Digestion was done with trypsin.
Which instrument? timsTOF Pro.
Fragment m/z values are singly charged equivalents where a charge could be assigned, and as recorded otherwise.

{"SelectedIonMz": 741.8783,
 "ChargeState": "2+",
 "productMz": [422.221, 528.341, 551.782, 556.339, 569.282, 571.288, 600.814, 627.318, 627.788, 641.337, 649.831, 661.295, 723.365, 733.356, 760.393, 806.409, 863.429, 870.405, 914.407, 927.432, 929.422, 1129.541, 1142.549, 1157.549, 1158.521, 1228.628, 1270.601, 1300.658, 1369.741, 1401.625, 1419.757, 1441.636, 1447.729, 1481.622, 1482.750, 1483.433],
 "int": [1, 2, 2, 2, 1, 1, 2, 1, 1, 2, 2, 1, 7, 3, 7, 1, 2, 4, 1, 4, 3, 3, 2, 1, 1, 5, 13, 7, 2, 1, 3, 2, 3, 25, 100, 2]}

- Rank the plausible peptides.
  * IVEK(hib)GM(ox)PGFSTSK (probable)

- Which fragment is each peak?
  1482.75 [prec], 1270.60 [y11], 760.39 [b6], 723.37 [y7], 870.41 [y8], 927.43 [y9], 733.36 [prec-NH3++], 556.34 [b4], 528.34 [a4], 863.43 [y9-CH4SO], 571.29 [y10++], 569.28 [y5], 422.22 [y4], 806.41 [y8-CH4SO]

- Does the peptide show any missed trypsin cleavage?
  The peptide contains none.

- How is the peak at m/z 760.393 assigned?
  The ion observed at m/z 760.393 is b6. It represents the first 6 residues (IVEKGM), charge 1+.

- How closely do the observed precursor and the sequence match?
  Theoretical m/z = 741.8791, thus error = -1.0 ppm.

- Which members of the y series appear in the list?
  y4, y5, y7, y8, y9, y10 and y11.